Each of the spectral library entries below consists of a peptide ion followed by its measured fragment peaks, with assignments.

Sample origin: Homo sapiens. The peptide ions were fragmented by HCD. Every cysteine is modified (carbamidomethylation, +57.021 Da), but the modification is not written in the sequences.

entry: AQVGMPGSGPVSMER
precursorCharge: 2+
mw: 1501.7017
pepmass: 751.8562
mass_to_charge: [104.053,110.071,120.081,129.066,129.102,136.076,147.077,147.112,155.082,159.092,175.119,183.076,183.149,200.102,212.102,214.118,228.134,238.117,245.131,288.138,288.202,294.180,299.172,323.172,337.186,339.165,345.159,356.192,359.173,366.178,376.200,388.166,394.208,399.166,401.181,402.236,411.234,430.247,458.240,487.232,498.239,507.295,508.744,658.300,659.349,694.358,695.844,718.353,732.371,742.854,758.413,775.373,862.405,919.420,999.462,1002.467,1003.494,1016.480,1147.520,1181.614,1192.598,1204.542,1293.631,1303.603]
h: [84,62,78,36,112,40,37,61,42,33,77,100,42,432,69,91,49,144,31,33,50,157,50,58,70,82,42,126,111,40,32,38,55,60,43,35,153,88,63,68,50,80,209,49,82,37,91,37,32,32,35,79,47,70,36,43,43,1000,42,99,41,185,40,82]
assignment: ["Imm-M",null,null,null,null,null,null,null,"int(PG)",null,"y1","b2-NH3",null,"b2",null,null,"int(QV)",null,null,"int(VGM)",null,null,"b3",null,null,"b4-NH3",null,"b4",null,null,null,null,null,null,null,null,null,null,null,"b5",null,null,"y10^2",null,null,null,null,"y6",null,"prec-H2O^2",null,"y7","y8","y9","y10-NH3",null,null,"y10","y11",null,null,"y12",null,"y13"]
Confidence in the match: near certain, 99%